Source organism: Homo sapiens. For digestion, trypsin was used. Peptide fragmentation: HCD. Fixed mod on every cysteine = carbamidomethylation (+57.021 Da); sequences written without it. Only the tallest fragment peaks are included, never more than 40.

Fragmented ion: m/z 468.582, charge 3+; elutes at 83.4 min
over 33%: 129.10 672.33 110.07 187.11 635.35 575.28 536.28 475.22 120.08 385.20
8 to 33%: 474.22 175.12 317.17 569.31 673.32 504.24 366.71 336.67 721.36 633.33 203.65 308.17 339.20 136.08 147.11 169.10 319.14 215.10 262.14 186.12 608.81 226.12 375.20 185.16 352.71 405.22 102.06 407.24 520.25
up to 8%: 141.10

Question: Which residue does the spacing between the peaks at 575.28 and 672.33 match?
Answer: Spacing 97.05 -> proline (P), residue mass 97.05.

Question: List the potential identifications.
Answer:
#1 GIHVEVPPAEAER | near certain

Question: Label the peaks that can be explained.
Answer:
m/z 175.12: y1+
m/z 375.20: y3+
m/z 504.24: y4+
m/z 575.28: y5+
m/z 672.33: y6+
m/z 336.67: y6++
m/z 385.20: y7++
m/z 308.17: b3+
m/z 407.24: b4+
m/z 536.28: b5+
m/z 635.35: b6+
m/z 366.71: b7++
m/z 608.81: y11-NH3++
m/z 141.10: internal-PA-CO
m/z 169.10: internal-PA
m/z 102.06: immonium E
m/z 110.07: immonium H

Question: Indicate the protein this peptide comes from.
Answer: Electron transfer flavoprotein subunit beta (ETFB, P38117), residues 86 to 98.